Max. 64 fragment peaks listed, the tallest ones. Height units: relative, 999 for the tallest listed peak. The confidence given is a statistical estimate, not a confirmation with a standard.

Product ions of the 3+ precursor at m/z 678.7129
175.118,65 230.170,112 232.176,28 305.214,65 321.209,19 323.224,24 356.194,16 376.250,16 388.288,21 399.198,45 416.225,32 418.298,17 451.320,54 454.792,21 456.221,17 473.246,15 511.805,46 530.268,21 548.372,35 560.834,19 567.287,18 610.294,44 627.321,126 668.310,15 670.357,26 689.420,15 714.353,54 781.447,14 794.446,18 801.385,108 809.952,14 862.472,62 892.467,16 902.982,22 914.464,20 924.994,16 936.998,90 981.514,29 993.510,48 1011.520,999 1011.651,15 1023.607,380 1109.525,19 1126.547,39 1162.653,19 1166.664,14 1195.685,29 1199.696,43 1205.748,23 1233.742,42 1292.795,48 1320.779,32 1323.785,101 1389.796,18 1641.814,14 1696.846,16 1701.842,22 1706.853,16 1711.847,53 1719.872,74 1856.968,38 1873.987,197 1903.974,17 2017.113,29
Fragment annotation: 175.118 y1 +R, 416.225 y4 +PGS, 473.246 y5 +G, 530.268 y6 +G, 627.321 y7 +P, 714.353 y8 +S, 801.385 y9 +S, 914.464 y10 +L, 1011.520 y11 +P, 1126.547 y12 +D, 454.792 b3^2 +[+304.2071]-GNK[+304.2071], 1023.607 b4 +D, 560.834 b5^2 +P, 1233.742 b6 +L, 1320.779 b7 +S, 781.447 b10^2 +SPG, 809.952 b11^2 +G, 399.198 y4-NH3, 456.221 y5-NH3, 610.294 y7-NH3, 993.510 y11-H2O, 1109.525 y12-NH3, 1389.796 b8-H2O, 1205.748 a6, 305.214 cleaved tag
Likeliest peptide: [+304.2071]-GNK[+304.2071]DPLSSPGGPGSR
Estimated confidence: very strong, 99%
PTMs: a TMTpro tag on the N-terminus and a TMTpro tag on K3 | Chemical formula: C74[13C]14H146N22[15N]4O28 | Share of listed intensity explained: 61% | From protein: Echinoderm microtubule-associated protein-like 3 (Eml3, Q8VC03) | Neutral mass: 2033.117 Da

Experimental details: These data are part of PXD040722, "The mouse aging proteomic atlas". The sample is from Mus musculus. The sample: strain: C57BL/6J; genotype: wild type; mixed in run: ages 6, 15, 24 and 30 months. Enzyme used for proteolysis: trypsin. The experiment used Orbitrap Fusion Lumos as its mass spectrometer.